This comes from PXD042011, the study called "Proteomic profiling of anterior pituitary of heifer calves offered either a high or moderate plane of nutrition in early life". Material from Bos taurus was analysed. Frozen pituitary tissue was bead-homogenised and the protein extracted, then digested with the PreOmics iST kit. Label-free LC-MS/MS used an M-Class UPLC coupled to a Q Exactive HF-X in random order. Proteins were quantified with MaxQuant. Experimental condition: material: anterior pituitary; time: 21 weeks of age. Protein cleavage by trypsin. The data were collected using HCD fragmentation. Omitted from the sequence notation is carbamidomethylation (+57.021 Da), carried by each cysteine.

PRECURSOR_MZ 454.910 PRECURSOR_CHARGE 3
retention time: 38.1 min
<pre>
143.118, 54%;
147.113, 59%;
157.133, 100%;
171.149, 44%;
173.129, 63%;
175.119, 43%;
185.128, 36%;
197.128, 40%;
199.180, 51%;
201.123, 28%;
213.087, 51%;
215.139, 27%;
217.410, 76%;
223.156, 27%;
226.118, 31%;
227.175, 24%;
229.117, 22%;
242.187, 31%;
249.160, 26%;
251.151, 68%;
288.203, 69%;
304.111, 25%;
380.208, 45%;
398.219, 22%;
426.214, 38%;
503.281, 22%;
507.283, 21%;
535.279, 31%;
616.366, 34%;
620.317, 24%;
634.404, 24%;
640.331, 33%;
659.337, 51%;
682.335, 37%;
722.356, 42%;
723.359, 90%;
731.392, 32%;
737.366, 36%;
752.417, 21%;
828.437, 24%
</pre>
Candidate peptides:
#1 HLFHPDLLQDK, 99%
Molecular formula: C63H95N17O17; Explained intensity: 25%; Backbone bonds with an ion: 7 of 10; Protein match: Peroxisomal 2,4-dienoyl-CoA reductase [(3E)-enoyl-CoA-producing] (DECR2, Q3ZBW6); Protein positions: 19-29; Residues whose order the peaks leave open: H1-L2, L8-D10
Fragment matches:
<pre>
143.118, 54% ?;
147.113, 59% y1+;
157.133, 100% ?;
171.149, 44% ?;
173.129, 63% ?;
175.119, 43% ?;
185.128, 36% ?;
197.128, 40% ?;
199.180, 51% ?;
201.123, 28% ?;
213.087, 51% ?;
215.139, 27% ?;
217.410, 76% ?;
223.156, 27% a2+;
226.118, 31% ?;
227.175, 24% ?;
229.117, 22% ?;
242.187, 31% ?;
249.160, 26% ?;
251.151, 68% b2+;
288.203, 69% ?;
304.111, 25% ?;
380.208, 45% b3-H2O+;
398.219, 22% b3+;
426.214, 38% ?;
503.281, 22% y4+;
507.283, 21% a4+;
535.279, 31% b4+;
616.366, 34% y5+;
620.317, 24% ?;
634.404, 24% ?;
640.331, 33% ?;
659.337, 51% ?;
682.335, 37% int(PDLLQD);
722.356, 42% ?;
723.359, 90% ?;
731.392, 32% y6+;
737.366, 36% ?;
752.417, 21% ?;
828.437, 24% ?
</pre>